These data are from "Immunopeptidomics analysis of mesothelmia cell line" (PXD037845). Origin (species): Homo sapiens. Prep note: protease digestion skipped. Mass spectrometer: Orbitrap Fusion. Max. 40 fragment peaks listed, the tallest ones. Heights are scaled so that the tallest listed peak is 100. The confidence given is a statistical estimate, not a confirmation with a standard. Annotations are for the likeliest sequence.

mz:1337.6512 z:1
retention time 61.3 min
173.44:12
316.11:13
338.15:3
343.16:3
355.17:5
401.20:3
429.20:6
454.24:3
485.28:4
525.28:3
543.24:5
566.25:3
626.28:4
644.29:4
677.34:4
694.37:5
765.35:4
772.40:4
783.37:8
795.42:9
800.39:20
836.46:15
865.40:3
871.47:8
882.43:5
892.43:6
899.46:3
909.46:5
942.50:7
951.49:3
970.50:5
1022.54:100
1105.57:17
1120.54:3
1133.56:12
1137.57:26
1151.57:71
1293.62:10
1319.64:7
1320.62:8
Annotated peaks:
- y5, 694.37
- y6 +T, 795.42
- y7 +N, 909.46
- y8 +L, 1022.54
- y9 +D, 1137.57
- b3 +AED, 316.11
- b4 +L, 429.20
- b5 +N, 543.24
- b6 +T, 644.29
- b7 +R, 800.39
- b8 +V, 899.46
- b9 +A, 970.50
- b10 +Y, 1133.56
- y5-NH3, 677.34
- y7-NH3, 892.43
- y9-NH3, 1120.54
- b6-H2O, 626.28
- b7-NH3, 783.37
- b8-NH3, 882.43
- a4, 401.20
- a7, 772.40
- a8, 871.47
- a9, 942.50
- a10, 1105.57
- p-H2O, 1319.64
- p-NH3, 1320.62
- internal-DLN, 343.16
- internal-LNTR, 485.28
Peptide: AEDLNTRVAYW
Estimated probability: 0.99
Runners-up: none close
Mods: none
Formula: C60H88N16O19
Bonds covered: 9 of 10
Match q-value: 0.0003
Organism: Homo sapiens